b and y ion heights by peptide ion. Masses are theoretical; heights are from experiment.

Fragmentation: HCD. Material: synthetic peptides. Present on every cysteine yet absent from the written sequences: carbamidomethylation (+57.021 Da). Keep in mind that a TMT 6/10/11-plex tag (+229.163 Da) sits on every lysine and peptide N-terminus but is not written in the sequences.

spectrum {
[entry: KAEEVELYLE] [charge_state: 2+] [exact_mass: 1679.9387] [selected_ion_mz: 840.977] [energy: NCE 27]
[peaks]
148.060,1.0% [y1] 261.145,8.0% [y2] 424.208,3.0% [y3] 508.313,5.0% [b5 2+] 572.834,34.0% [b6 2+]
587.428,1.0% [b1] 629.376,89.0% [b7 2+] 710.908,100.0% [b8 2+] 767.450,39.0% [b9 2+] 916.550,1.0% [b4]
1015.619,2.0% [b5] 1144.661,4.0% [b6] 1257.745,5.0% [b7] 1420.809,2.0% [b8]
}

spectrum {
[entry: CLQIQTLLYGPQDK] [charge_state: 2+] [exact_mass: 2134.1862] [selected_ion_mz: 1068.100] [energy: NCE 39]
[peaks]
376.276,94.0% [y1] 390.201,68.0% [b1] 491.303,18.0% [y2] 503.285,39.0% [b2] 619.361,4.0% [y3]
631.344,100.0% [b3] 716.414,45.0% [y4] 744.428,32.0% [b4] 773.435,60.0% [y5] 872.486,30.0% [b5]
873.504,7.0% [y13 2+] 936.499,26.0% [y6] 973.534,24.0% [b6] 1049.583,13.0% [y7] 1086.618,18.0% [b7]
1162.667,5.0% [y8] 1199.702,12.0% [b8] 1263.715,5.0% [y9] 1362.765,3.0% [b9] 1391.773,2.0% [y10]
1419.787,1.0% [b10] 1504.857,1.0% [y11]
}

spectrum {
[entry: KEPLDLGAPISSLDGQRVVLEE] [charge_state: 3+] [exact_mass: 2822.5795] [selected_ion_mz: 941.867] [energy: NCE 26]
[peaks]
148.060,2.0% [y1] 277.103,5.0% [y2] 358.739,9.0% [b2 2+] 390.187,8.0% [y3] 463.807,4.0% [b4 2+]
489.255,3.0% [y4] 521.321,70.0% [b5 2+] 577.863,17.0% [b6 2+] 588.324,1.0% [y5] 606.374,14.0% [b7 2+]
641.892,100.0% [b8 2+] 690.419,9.0% [b9 2+] 716.471,2.0% [b2] 744.425,3.0% [y6] 746.961,24.0% [b10 2+]
771.412,32.0% [y14 2+] 790.477,11.0% [b11 2+] 806.931,3.0% [y15 2+] 833.993,6.0% [b12 2+] 890.535,8.0% [b13 2+]
891.983,2.0% [y17 2+] 929.505,23.0% [y8] 948.048,34.0% [b14 2+] 976.559,2.0% [b15 2+] 1040.588,4.0% [b16 2+]
1041.635,3.0% [b5] 1044.532,9.0% [y9] 1118.639,2.0% [b17 2+] 1154.719,2.0% [b6] 1157.616,3.0% [y10]
1168.173,4.0% [b18 2+] 1211.740,3.0% [b7] 1217.707,12.0% [b19 2+] 1244.648,6.0% [y11] 1274.249,6.0% [b20 2+]
1282.777,18.0% [b8] 1331.680,9.0% [y12] 1338.771,1.0% [b21 2+] 1444.764,1.0% [y13] 1541.817,13.0% [y14]
1669.875,1.0% [y16] 1782.960,2.0% [y17]
}